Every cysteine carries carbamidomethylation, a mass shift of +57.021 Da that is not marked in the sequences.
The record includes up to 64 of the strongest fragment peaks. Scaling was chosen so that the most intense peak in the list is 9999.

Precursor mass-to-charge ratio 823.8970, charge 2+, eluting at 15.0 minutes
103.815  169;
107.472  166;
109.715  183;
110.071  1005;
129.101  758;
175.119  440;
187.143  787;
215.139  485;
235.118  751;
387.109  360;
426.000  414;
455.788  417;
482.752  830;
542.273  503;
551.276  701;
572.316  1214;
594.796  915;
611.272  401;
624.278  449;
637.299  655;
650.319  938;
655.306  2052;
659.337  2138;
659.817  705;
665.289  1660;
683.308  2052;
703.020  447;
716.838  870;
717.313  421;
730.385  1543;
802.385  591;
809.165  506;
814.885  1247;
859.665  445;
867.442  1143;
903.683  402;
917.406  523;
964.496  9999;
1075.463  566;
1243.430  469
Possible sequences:
  TLDESHPHASPSVNR - confident
Modified residues: none; Molecular formula: C68H107N23O25; Theoretical neutral mass: 1645.7808 Da; Mass error: -0.8 ppm; Backbone bonds with an ion: 9 of 14; Observed mass: 1645.779 Da; Residues whose order the peaks leave open: T1-L2, D3-E4, P11-N14
Peak annotations: 110.071: imm. H, 175.119: y1, 187.143: a2, 215.139: b2, 235.118: HP internal, 482.752: y9++, 542.273: y10-H2O++, 551.276: y10++, 572.316: y5, 594.796: y11++, 650.319: y12-H2O++, 655.306: a6, 659.337: y6, 665.289: b6-H2O, 683.308: b6, 716.838: y13++, 730.385: y7, 814.885: p-H2O++, 867.442: y8, 917.406: b8, 964.496: y9, 1075.463: b10

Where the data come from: Conditions of this sample: run type: standard. The peptide ions were fragmented by HCD. No biological sample was used; the peptides were synthesised.